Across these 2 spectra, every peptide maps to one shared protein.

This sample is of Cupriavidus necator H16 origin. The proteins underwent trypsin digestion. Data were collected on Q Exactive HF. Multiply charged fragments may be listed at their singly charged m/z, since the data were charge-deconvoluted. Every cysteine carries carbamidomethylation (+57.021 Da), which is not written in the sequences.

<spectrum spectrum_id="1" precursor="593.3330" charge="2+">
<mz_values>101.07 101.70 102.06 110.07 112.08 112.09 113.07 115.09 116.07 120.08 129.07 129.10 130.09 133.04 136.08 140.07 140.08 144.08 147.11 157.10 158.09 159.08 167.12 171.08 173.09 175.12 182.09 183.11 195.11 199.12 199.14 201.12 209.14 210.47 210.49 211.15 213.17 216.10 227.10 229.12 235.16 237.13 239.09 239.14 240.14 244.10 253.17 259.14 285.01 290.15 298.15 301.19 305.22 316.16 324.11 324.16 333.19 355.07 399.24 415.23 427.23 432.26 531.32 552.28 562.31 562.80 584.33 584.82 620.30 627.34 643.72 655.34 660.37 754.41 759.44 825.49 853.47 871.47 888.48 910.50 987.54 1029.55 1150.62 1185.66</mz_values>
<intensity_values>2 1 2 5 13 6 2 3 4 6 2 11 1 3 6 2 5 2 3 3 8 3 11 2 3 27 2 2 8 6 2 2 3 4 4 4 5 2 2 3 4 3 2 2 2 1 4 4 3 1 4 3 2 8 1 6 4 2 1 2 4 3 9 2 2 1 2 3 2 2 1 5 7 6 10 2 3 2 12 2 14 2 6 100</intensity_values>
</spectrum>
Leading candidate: (ac)-RVEVEVVGTR - high, 90%
Peaks accounted for: y1 = 175.12, y3 = 333.19, y4 = 432.26, y5 = 531.32, y6 = 660.37, y7 = 759.44, y8 = 888.48, y9 = 987.54, b1 = 199.12, b3 = 427.23, b5 = 655.34, b6 = 754.41, b7 = 853.47, b8 = 910.50, y1-NH3 = 158.09, y2-NH3 = 259.14, y3-NH3 = 316.16, y4-NH3 = 415.23, a3 = 399.24, prec-H2O^2 = 584.33, prec-NH3^2 = 584.82, prec = 1185.66, imm E = 102.06, imm R-NH3 = 112.09

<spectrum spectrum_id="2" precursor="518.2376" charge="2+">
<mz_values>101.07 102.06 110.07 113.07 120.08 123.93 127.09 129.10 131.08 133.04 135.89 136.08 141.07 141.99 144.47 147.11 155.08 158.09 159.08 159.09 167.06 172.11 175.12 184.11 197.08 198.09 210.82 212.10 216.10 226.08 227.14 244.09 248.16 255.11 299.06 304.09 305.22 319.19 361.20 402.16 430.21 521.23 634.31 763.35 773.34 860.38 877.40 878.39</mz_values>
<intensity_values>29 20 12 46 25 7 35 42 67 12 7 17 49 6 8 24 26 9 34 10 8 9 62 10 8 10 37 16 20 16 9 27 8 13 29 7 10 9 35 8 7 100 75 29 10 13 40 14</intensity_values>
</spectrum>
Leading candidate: GTNELCWR - very high, 99%
Peaks accounted for: y1 = 175.12, y2 = 361.20, y3 = 521.23, y4 = 634.31, y5 = 763.35, y6 = 877.40, b2 = 159.08, b4 = 402.16, y1-NH3 = 158.09, y6-NH3 = 860.38, b2-H2O = 141.07, b3-H2O = 255.11, a2 = 131.08, TN-H2O internal = 198.09, TN internal = 216.10, NE-H2O internal = 226.08, NE internal = 244.09, imm E = 102.06, imm C(cam) = 133.04, imm W = 159.09

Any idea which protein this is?
OmpA family protein (H16_A0788, Q0KDI6).

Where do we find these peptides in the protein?
GTNELCWR (48-55), RVEVEVVGTR (205-214).

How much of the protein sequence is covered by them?
In residues: 18 of 217, or 8%.